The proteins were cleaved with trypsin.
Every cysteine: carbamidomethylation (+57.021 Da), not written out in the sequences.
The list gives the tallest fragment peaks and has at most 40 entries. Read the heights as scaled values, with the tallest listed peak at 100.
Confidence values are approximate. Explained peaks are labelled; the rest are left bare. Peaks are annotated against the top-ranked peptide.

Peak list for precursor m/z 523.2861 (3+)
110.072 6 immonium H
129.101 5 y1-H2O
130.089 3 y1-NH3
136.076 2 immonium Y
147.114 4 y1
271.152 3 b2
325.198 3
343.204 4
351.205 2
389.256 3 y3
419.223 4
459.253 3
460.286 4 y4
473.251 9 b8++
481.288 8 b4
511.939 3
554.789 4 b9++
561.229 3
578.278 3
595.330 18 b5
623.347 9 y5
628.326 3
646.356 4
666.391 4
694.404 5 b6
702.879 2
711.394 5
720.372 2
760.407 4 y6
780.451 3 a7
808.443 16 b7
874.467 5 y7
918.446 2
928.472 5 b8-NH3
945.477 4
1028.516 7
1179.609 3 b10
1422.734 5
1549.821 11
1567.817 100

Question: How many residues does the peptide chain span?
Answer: 13 residues in total.

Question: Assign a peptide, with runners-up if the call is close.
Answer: NRPINVNHYANKK
Confidence: 99%

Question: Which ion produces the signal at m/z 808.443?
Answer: At m/z 808.443 the ion is b7, which denotes the first 7 residues (NRPINVN), charge 1+.

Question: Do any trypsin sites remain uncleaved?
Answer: 1 found, after K12.

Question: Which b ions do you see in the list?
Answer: b2, b4, b5, b6, b7, b8, b9 and b10.

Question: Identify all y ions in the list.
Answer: y1, y3, y4, y5, y6 and y7.